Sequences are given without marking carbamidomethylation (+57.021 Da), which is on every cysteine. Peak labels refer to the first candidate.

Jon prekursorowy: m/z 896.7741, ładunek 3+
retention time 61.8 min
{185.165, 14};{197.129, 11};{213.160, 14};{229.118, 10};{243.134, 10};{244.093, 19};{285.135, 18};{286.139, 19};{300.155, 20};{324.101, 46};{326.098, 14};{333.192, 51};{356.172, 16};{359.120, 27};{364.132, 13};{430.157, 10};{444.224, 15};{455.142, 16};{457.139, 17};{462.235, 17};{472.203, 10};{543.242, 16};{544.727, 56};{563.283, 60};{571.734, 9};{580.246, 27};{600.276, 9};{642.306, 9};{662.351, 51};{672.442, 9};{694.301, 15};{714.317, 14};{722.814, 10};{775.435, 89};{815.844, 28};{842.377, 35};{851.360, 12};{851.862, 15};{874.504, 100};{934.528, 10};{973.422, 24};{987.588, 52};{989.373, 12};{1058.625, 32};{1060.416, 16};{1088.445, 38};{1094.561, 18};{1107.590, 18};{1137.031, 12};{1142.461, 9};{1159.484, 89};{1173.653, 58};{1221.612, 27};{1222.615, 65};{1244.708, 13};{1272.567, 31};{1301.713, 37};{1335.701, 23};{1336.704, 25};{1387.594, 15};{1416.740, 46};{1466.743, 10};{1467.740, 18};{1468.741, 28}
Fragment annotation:
- 333.192: y2+ +WK
- 462.235: y3+ +E
- 563.283: y4+ +T
- 662.351: y5+ +V
- 775.435: y6+ +I
- 874.504: y7+ +V
- 987.588: y8+ +L
- 1058.625: y9+ +A
- 1173.653: y10+ +D
- 1301.713: y12+ +GA
- 1416.740: y13+ +D
- 600.276: b5+
- 714.317: b6+ +N
- 842.377: b7+ +Q
- 973.422: b8+ +M
- 1088.445: b9+ +D
- 544.727: b9++
- 1159.484: b10+ +A
- 580.246: b10++
- 1272.567: b11+ +L
- 1387.594: b12+ +D
- 694.301: b12++
- 722.814: b13++ +G
- 815.844: b15++ +AD
- 851.360: b16++ +A
- 444.224: y3-H2O+
- 1142.461: b10-NH3+
- 571.734: b10-NH3++
- 185.165: internal LV-CO
- 213.160: internal LV
- 229.118: internal LD
- 244.093: internal EN
- 285.135: internal FH
- 286.139: internal LDG
- 300.155: internal DAL
- 359.120: internal DGAD
- 851.862: b16++ isotope
Rank 1: VSFHENQMDALDGADALVIVTEWK
Probability correct: 99%
Modified residues: none | Elemental formula: C119H182N30O39S | Monoisotopic mass: 2687.2901 Da | Bonds covered: 18 of 23 | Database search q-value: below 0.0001 | Protein's organism: Cupriavidus necator | Precursor neutral mass: 2687.300 Da | Order not shown by the fragments: V1-E5, W23-K24

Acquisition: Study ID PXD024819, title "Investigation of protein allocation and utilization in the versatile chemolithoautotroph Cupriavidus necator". Sampled organism(s): Cupriavidus necator H16. Bead-beating lysis in urea/TEAB, DTT reduction, chloroacetamide alkylation, Lys-C and trypsin digestion, SPE cleanup; nanoLC C18 (50 cm) 90 min gradient on Q Exactive HF, data-dependent top-8 acquisition, label-free. Conditions of this sample: strain: H16 (DSM 428); genome: GCA_000009285.2; material: whole cells; setting: chemostat steady state; medium: minimal medium, ammonium limitation (fructose carbon source); dilution rate: 0.20 per hour. The peptides come from proteins digested with trypsin. The mass spectrometer used was Q Exactive HF, with HCD as the fragmentation method.